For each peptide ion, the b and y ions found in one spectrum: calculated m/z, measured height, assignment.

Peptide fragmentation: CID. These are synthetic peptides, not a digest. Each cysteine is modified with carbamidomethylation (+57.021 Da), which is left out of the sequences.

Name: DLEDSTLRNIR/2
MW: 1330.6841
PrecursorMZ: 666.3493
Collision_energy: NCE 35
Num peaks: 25
229.118 1 b2
288.203 1 y2
336.219 1 y5++
358.161 1 b3
386.743 1 y6++
402.246 4 y3
430.259 70 y7++
465.730 1 b8++
473.188 1 b4
487.773 21 y8++
522.751 1 b9++
552.294 3 y9++
558.347 1 y4
560.220 1 b5
579.293 1 b10++
608.836 100 y10++
671.431 1 y5
772.479 1 y6
774.352 1 b7
859.511 1 y7
930.453 2 b8
974.538 1 y8
1044.496 3 b9
1103.580 1 y9
1157.580 7 b10

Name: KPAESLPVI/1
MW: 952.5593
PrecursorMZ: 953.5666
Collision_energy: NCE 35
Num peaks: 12
297.192 1 b3
328.223 5 y3
426.235 4 b4
441.307 1 y4
513.267 4 b5
528.339 1 y5
626.351 100 b6
657.382 3 y6
723.404 3 b7
728.419 3 y7
822.472 35 b8
825.472 4 y8

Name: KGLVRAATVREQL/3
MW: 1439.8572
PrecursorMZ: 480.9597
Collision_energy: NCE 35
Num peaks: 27
186.124 1 b2
260.160 1 y2
277.692 1 b5++
299.208 1 b3
313.211 1 b6++
348.729 1 b7++
373.214 1 y6++
389.203 1 y3
398.276 1 b4
399.253 1 b8++
444.251 1 y8++
448.787 1 b9++
522.301 1 y9++
526.838 1 b10++
545.304 1 y4
554.377 1 b5
571.836 5 y10++
591.359 1 b11++
625.414 1 b6
628.378 7 y11++
644.373 1 y5
656.888 100 y12++
696.452 1 b7
745.420 1 y6
816.457 1 y7
887.495 1 y8
896.568 1 b9

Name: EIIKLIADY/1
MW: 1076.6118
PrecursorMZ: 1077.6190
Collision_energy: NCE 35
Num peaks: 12
356.218 7 b3
368.145 1 y3
481.229 1 y4
484.313 16 b4
594.313 2 y5
597.397 52 b5
710.481 72 b6
722.408 25 y6
781.518 48 b7
835.492 14 y7
896.545 100 b8
948.576 2 y8

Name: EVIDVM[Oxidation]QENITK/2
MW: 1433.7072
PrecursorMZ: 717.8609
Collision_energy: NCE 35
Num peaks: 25
229.118 10 b2
248.160 14 y2
342.202 4 b3
361.245 7 y3
440.216 5 y7++
457.229 8 b4
475.287 20 y4
489.750 6 y8++
547.263 18 y9++
556.298 10 b5
603.805 100 y10++
604.330 100 y5
653.340 3 y11++
703.333 8 b6
732.389 21 y6
831.392 5 b7
879.424 63 y7
960.434 8 b8
978.492 16 y8
1074.477 4 b9
1093.519 52 y9
1187.561 15 b10
1206.604 11 y10
1288.609 8 b11
1305.672 1 y11

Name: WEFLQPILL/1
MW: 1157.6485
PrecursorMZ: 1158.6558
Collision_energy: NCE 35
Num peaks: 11
455.323 34 y4
463.198 14 b3
576.282 11 b4
583.381 7 y5
696.465 2 y6
704.340 49 b5
801.393 6 b6
843.534 9 y7
914.477 39 b7
972.576 1 y8
1027.561 100 b8

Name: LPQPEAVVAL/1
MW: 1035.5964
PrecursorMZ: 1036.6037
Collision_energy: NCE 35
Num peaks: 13
339.203 2 b3
401.276 1 y4
436.255 1 b4
472.313 1 y5
565.298 7 b5
601.356 1 y6
636.335 14 b6
698.408 31 y7
735.404 67 b7
826.467 6 y8
834.472 100 b8
905.509 85 b9
923.520 11 y9

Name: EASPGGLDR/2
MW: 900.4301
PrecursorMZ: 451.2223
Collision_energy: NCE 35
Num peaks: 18
175.119 7 y1
201.087 2 b2
259.140 1 y5++
288.119 4 b3
290.146 22 y2
307.666 98 y6++
351.182 19 y7++
385.172 1 b4
403.230 6 y3
442.193 100 b5
460.251 6 y4
499.215 1 b6
517.273 6 y5
612.299 3 b7
614.326 23 y6
701.358 5 y7
727.326 2 b8
772.395 1 y8

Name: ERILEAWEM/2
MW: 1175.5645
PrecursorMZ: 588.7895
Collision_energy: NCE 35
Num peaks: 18
279.101 22 y2
286.151 4 b2
321.184 1 b5++
399.235 3 b3
449.743 19 b7++
465.180 25 y3
512.319 22 b4
514.264 100 b8++
524.268 2 y8++
536.217 22 y4
641.362 35 b5
665.260 14 y5
712.399 40 b6
778.344 4 y6
891.428 5 y7
898.478 82 b7
1027.521 61 b8
1047.529 1 y8